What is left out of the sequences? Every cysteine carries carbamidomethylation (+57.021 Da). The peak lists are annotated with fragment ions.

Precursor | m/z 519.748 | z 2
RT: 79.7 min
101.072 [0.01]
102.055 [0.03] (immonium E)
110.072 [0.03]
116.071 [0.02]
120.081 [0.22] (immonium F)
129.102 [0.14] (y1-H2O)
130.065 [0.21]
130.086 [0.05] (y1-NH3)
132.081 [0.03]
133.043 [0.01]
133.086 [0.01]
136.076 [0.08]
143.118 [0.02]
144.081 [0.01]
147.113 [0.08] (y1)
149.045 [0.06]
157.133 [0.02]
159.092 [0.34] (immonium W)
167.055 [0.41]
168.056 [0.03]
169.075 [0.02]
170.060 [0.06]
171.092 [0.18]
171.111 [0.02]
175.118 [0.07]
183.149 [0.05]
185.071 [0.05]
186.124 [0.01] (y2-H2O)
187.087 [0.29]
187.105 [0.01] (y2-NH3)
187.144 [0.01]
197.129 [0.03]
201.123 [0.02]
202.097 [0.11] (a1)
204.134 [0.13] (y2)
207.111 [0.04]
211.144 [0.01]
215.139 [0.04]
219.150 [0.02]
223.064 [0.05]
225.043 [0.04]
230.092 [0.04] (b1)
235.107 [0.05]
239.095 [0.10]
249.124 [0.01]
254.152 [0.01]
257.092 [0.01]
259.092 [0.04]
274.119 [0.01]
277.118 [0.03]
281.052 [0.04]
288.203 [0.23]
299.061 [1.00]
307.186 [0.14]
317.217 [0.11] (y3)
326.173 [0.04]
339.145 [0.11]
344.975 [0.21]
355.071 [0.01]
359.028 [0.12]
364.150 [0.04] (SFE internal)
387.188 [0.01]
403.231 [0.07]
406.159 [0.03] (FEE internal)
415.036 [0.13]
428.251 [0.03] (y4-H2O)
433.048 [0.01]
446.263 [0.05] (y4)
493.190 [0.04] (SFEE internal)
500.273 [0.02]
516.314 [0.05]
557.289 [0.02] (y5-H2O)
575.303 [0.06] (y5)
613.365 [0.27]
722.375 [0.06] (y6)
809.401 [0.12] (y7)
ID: [Carbamyl]-WSFEELGK 0.99
Matched intensity: 27% | Backbone bonds with an ion: 7 of 7 | Protein's organism: Homo sapiens | Order not fixed by the main ion series: none

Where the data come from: The material is from Homo sapiens. Sample details: material: liver tissue; method: LC-MS/MS, Q Exactive HF. The peptides result from digestion with trypsin. Method used for fragmentation: HCD.